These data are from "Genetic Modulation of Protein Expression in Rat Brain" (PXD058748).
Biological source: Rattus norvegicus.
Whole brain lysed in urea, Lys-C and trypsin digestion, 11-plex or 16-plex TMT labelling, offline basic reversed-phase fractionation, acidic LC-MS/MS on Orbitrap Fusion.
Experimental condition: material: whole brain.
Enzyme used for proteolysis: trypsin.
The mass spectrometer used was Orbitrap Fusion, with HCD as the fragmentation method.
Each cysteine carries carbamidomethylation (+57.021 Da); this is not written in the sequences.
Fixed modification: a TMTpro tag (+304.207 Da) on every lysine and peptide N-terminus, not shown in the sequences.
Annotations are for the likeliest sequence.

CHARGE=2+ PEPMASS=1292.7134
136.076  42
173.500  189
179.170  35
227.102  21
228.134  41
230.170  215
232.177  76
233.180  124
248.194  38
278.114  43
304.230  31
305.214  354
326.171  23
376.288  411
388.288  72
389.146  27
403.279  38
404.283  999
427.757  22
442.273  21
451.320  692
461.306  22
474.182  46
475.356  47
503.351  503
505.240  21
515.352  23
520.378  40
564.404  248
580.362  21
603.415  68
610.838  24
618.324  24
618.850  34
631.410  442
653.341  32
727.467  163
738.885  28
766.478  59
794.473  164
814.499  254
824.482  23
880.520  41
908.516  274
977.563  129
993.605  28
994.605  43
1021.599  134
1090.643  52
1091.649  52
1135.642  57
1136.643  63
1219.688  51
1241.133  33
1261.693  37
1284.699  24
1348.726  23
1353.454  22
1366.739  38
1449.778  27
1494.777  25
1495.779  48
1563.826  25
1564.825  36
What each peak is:
451.320  y1
564.404  y2
727.467  y3
814.499  y4
977.563  y5
1090.643  y6
1219.688  y7
1348.726  y8
1449.778  y9
1563.826  y10
404.283  b1
503.351  b2
631.410  b3
794.473  b4
908.516  b5
1021.599  b6
1135.642  b7
1494.777  b10
376.288  a1
475.356  a2
603.415  a3
766.478  a4
880.520  a5
993.605  a6
228.134  internal-VQ
278.114  internal-YN
474.182  internal-NTEE
505.240  internal-VQYN
136.076  imm. Y
305.214  intact tag
1091.649  y6 M+1
1136.643  b7 M+1
1564.825  y10 M+1
Potential peptides:
#1 VVQYNINTEELYSYLK - 99%
Modifications: only the fixed ones; Formula: C107[13C]14H188N22[15N]4O35; Calculated mass: 2583.4082 Da; Error: +1.6 ppm; Protein match: Actin related protein 10 (Actr10, A0A8I6A8R4); Organism: Rattus norvegicus; Measured neutral mass: 2583.412 Da